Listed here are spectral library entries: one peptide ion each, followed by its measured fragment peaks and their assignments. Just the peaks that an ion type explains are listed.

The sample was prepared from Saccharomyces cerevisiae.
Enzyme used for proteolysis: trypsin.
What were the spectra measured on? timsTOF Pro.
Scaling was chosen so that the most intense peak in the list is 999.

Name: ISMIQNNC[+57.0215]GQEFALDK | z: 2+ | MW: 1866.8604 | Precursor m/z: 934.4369
	ion 262.14: 13 = y2
	ion 332.16: 49 = b3
	ion 356.19: 11 = internal IQN
	ion 375.22: 53 = y3
	ion 417.25: 19 = a4
	ion 445.24: 54 = b4
	ion 573.30: 25 = b5
	ion 593.32: 49 = y5
	ion 687.35: 35 = b6
	ion 712.32: 33 = y12^2
	ion 722.37: 29 = y6
	ion 760.35: 22 = y13-NH3^2
	ion 784.35: 25 = b7-NH3
	ion 869.39: 19 = y15-NH3^2
	ion 907.45: 23 = y8
	ion 1129.47: 11 = b10-NH3
	ion 1536.71: 66 = y13
	ion 1867.87: 999 = p
Confidence: very strong

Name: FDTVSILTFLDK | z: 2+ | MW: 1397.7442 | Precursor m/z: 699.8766
	ion 235.11: 142 = a2
	ion 263.10: 403 = b2
	ion 346.14: 661 = b3-H2O
	ion 357.22: 99 = y3-H2O
	ion 364.15: 587 = b3
	ion 375.22: 62 = y3
	ion 445.21: 324 = b4-H2O
	ion 463.22: 405 = b4
	ion 475.29: 117 = internal ILTF
	ion 522.29: 221 = y4
	ion 550.25: 370 = b5
	ion 560.33: 139 = y10-NH3^2
	ion 568.83: 178 = y10^2
	ion 623.34: 722 = y5
	ion 645.33: 130 = b6-H2O
	ion 690.87: 408 = p-H2O^2
	ion 736.42: 852 = y6
	ion 849.50: 648 = y7
	ion 936.54: 999 = y8
	ion 1035.61: 165 = y9
	ion 1136.65: 183 = y10
Confidence: very strong

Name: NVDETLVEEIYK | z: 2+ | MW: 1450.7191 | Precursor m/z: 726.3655
	ion 310.17: 201 = y2
	ion 329.15: 586 = b3
	ion 346.12: 167 = internal DET
	ion 423.25: 196 = y3
	ion 441.16: 122 = b4-NH3
	ion 458.19: 386 = b4
	ion 552.31: 381 = y4
	ion 559.23: 390 = b5
	ion 610.80: 160 = y10-H2O^2
	ion 663.33: 215 = y5-H2O
	ion 672.32: 519 = b6
	ion 681.34: 588 = y5
	ion 717.86: 483 = p-NH3^2
	ion 780.41: 999 = y6
	ion 893.50: 591 = y7
	ion 900.44: 216 = b8
	ion 994.54: 526 = y8
	ion 1451.72: 899 = p
Confidence: very strong

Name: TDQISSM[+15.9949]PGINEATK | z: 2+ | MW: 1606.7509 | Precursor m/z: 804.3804
	ion 345.14: 455 = b3
	ion 448.24: 89 = y4
	ion 458.23: 57 = b4
	ion 544.28: 57 = y5-H2O
	ion 545.26: 264 = b5
	ion 562.28: 182 = y5
	ion 614.27: 62 = b6-H2O
	ion 687.85: 71 = y13-NH3^2
	ion 696.36: 75 = y13^2
	ion 779.33: 140 = b7
	ion 829.43: 615 = y8
	ion 1150.53: 94 = y11
	ion 1607.75: 999 = p
Confidence: very strong

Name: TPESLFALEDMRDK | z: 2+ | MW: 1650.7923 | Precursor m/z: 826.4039
	ion 397.17: 15 = b4-H2O
	ion 415.18: 29 = b4
	ion 418.24: 14 = y3
	ion 427.22: 11 = internal PESL
	ion 500.27: 21 = a5
	ion 510.25: 53 = b5-H2O
	ion 528.26: 27 = b5
	ion 549.29: 54 = y4
	ion 657.32: 18 = b6-H2O
	ion 664.31: 56 = y5
	ion 675.33: 33 = b6
	ion 718.84: 17 = y12-NH3^2
	ion 727.35: 13 = y12^2
	ion 728.35: 51 = b7-H2O
	ion 746.37: 10 = b7
	ion 753.35: 16 = b13^2
	ion 793.35: 42 = y6
	ion 817.89: 20 = p-NH3^2
	ion 859.46: 11 = b8
	ion 977.47: 16 = y8
	ion 1124.54: 34 = y9
	ion 1550.74: 81 = y13
	ion 1651.79: 999 = p
Confidence: very strong